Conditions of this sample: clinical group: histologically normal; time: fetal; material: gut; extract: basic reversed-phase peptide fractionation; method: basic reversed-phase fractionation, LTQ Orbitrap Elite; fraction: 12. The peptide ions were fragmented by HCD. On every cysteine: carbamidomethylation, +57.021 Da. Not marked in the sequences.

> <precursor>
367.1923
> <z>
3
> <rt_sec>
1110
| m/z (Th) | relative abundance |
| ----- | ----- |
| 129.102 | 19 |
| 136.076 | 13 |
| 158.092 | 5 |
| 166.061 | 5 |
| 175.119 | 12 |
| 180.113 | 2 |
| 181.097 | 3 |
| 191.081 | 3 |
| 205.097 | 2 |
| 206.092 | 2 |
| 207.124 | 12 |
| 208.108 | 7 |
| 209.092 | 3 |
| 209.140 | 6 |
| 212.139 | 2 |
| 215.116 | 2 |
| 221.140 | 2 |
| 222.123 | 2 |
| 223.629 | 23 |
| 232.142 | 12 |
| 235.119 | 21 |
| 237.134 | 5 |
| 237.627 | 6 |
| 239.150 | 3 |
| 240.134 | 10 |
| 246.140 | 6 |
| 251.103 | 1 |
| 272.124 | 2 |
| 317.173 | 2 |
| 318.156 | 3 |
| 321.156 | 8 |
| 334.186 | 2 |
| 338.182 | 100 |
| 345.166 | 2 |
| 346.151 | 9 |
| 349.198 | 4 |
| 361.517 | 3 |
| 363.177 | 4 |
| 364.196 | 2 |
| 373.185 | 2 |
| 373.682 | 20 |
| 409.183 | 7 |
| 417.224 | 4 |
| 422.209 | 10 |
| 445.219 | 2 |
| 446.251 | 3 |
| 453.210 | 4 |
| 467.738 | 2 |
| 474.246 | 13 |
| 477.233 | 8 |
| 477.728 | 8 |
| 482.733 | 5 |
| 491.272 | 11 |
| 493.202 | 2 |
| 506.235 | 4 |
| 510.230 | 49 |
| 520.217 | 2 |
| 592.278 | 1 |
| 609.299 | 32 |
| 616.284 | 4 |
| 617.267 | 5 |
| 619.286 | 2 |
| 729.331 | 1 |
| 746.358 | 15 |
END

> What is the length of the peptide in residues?
A total of 9 residues.

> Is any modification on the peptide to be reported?
No, none to report.

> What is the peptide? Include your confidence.
  KQPHVGDYR, probability 99%

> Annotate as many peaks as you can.
338.182 (y(2)), 510.230 (y(4)), 609.299 (y(5)), 235.119 (int PH), 373.682 (y(6) 2+), 746.358 (y(6)), 136.076 (immonium Y), 474.246 (b(4)-NH3), 175.119 (y(1)), 207.124 (int PH-CO), 491.272 (b(4)), 240.134 (b(2)-NH3), 422.209 (y(7) 2+), 477.728 (y(8)-NH3 2+), 477.233 (y(8)-H2O 2+), 321.156 (y(2)-NH3), 409.183 (int HVGD), 237.627 (b(4)-NH3 2+), 246.140 (b(4) 2+), 237.134 (b(4)-H2O 2+), 158.092 (y(1)-NH3), 453.210 (y(3)), 363.177 (int QPH), 506.235 (int PHVGD), 239.150 (b(2)-H2O), 361.517 (parent-NH3 3+), 493.202 (y(4)-NH3), 334.186 (int PHV), 272.124 (int VGD), 373.185 (b(7)-NH3 2+), 729.331 (y(6)-NH3), 592.278 (y(5)-NH3)

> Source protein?
Proteasome activator complex subunit 1 (PSME1, Q06323), residues 190 to 198.

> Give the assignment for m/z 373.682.
mz=373.682; ion=y(6) 2+; description=the last 6 residues (HVGDYR), charge 2+

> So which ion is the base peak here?
Identity of m/z 338.182: y(2) - the last 2 residues (YR), charge 1+.

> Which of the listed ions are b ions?
b4.